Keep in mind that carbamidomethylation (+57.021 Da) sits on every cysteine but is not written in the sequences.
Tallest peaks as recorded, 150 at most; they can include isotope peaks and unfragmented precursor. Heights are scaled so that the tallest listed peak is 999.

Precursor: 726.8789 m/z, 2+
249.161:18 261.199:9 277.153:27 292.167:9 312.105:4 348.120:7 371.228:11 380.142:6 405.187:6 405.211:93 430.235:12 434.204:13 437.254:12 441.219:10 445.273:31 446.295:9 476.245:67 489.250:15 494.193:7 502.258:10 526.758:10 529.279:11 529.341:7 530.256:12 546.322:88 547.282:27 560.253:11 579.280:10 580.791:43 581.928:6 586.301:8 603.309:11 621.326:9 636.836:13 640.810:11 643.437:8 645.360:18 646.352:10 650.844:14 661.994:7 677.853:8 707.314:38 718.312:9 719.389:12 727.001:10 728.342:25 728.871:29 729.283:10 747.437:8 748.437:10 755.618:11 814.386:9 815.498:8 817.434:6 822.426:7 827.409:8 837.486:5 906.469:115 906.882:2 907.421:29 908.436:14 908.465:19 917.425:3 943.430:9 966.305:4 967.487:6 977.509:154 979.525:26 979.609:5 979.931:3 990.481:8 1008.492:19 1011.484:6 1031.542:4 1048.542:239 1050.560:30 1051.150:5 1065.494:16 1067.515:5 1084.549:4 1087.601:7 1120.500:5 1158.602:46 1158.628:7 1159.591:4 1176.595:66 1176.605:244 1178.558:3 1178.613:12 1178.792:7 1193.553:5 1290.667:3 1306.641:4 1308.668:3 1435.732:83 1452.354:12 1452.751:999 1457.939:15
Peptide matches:
1) YIQAACK[Lactyl]TGQIK (strong)
Molecular formula: C63H105N17O20S
Bonds covered: 11 of 11
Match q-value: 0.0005
Peak labels:
  445.273 y4
  546.322 y5
  906.469 y7
  977.509 y8
  489.250 y8²⁺
  1048.542 y9
  1176.605 y10
  645.360 y11²⁺
  277.153 b2
  405.211 b3
  476.245 b4
  547.282 b5
  707.314 b6
  907.421 b7
  1008.492 b8
  1065.494 b9
  1193.553 b10
  1306.641 b11
  371.228 y3-NH3
  1158.602 y10-H2O
  1159.591 y10-NH3
  636.836 y11-NH3²⁺
  529.279 b5-H2O
  530.256 b5-NH3
  990.481 b8-H2O
  249.161 a2
  1452.751 p

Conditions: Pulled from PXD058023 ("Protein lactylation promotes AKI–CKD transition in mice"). This one is from Mus musculus. Sample details: material: kidney. Proteolysis: trypsin. Acquired on timsTOF Pro. Charge deconvolution was applied to those fragments whose charge was readable.